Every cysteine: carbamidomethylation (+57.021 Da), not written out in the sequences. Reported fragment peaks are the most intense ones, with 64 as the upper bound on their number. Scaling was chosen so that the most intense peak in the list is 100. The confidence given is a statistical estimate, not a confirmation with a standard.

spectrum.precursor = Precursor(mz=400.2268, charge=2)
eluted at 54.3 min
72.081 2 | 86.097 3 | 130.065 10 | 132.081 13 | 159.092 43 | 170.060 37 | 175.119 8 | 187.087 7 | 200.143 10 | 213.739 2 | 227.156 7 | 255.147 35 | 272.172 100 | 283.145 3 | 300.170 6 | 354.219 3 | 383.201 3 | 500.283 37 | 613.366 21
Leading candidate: KGNLDPR
ID confidence: leaning, 80%
Other candidates: something unlisted (doubtful, 20%)
Ions assigned:
- y1, 175.119
- y2, 272.172
- y4, 500.283
- b3, 300.170
- y2-NH3, 255.147
- b3-NH3, 283.145
- immonium L/I, 86.097

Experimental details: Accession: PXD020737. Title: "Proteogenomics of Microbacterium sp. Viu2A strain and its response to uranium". Sample source (organism): Microbacterium sp. Sample details: strain: Viu2A. Digestion: trypsin. Recorded on Q Exactive HF.